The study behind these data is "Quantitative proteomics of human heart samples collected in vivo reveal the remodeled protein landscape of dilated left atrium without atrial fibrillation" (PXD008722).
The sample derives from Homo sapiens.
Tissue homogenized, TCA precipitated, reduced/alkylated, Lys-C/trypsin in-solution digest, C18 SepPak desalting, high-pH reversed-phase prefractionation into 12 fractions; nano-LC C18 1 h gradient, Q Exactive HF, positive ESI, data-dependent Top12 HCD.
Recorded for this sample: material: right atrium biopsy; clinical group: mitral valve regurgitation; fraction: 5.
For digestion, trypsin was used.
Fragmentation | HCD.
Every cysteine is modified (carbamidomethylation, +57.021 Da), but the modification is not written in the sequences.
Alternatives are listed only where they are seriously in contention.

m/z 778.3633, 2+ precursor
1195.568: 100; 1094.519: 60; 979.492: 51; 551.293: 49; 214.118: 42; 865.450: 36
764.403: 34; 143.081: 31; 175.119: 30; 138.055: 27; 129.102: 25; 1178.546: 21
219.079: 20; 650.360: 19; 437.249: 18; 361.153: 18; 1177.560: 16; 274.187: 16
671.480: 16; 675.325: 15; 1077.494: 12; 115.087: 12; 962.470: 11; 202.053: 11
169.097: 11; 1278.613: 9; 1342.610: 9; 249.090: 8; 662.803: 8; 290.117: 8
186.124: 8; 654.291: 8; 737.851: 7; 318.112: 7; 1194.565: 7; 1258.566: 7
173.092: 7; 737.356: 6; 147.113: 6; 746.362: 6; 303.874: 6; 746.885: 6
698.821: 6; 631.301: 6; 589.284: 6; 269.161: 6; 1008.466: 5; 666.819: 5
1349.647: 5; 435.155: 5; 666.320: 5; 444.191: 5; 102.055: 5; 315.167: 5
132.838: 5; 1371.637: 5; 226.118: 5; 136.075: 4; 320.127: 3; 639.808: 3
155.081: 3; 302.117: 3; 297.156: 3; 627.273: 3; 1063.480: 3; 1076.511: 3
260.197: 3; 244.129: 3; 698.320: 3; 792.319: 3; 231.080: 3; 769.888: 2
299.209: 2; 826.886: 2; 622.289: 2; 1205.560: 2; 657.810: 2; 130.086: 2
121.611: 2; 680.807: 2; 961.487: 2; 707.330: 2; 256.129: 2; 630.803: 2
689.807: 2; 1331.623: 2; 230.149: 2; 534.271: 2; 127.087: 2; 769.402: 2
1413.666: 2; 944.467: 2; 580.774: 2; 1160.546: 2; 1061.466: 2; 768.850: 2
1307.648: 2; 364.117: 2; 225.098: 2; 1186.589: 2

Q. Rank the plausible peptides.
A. AAAM(ox)TDNTNVNYVR - 99%

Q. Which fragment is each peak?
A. 115.087 -> a2 | 136.075 -> Y immonium | 143.081 -> b2 | 175.119 -> y1 | 186.124 -> a3 | 214.118 -> b3 | 219.079 -> int AM(ox) | 231.080 -> int M(ox)T-H2O | 249.090 -> int M(ox)T | 274.187 -> y2 | 290.117 -> int AAM(ox) | 297.156 -> b4-CH4SO | 302.117 -> int AM(ox)T-H2O | 315.167 -> int TNV | 320.127 -> int AM(ox)T | 361.153 -> b4 | 364.117 -> int M(ox)TD | 435.155 -> int AM(ox)TD | 437.249 -> y3 | 444.191 -> b5-H2O | 534.271 -> y4-NH3 | 551.293 -> y4 | 589.284 -> y10-H2O++ | 627.273 -> b7-CH4SO | 650.360 -> y5 | 662.803 -> y11-H2O++ | 675.325 -> y12-CH4SO++ | 698.320 -> y12-H2O++ | 707.330 -> y12++ | 746.362 -> parent-CH4SO++ | 764.403 -> y6 | 792.319 -> b8 | 865.450 -> y7 | 961.487 -> y8-H2O | 962.470 -> y8-NH3 | 979.492 -> y8 | 1076.511 -> y9-H2O | 1077.494 -> y9-NH3 | 1094.519 -> y9 | 1177.560 -> y10-H2O | 1178.546 -> y10-NH3 | 1195.568 -> y10 | 1342.610 -> y11 | 1349.647 -> y12-CH4SO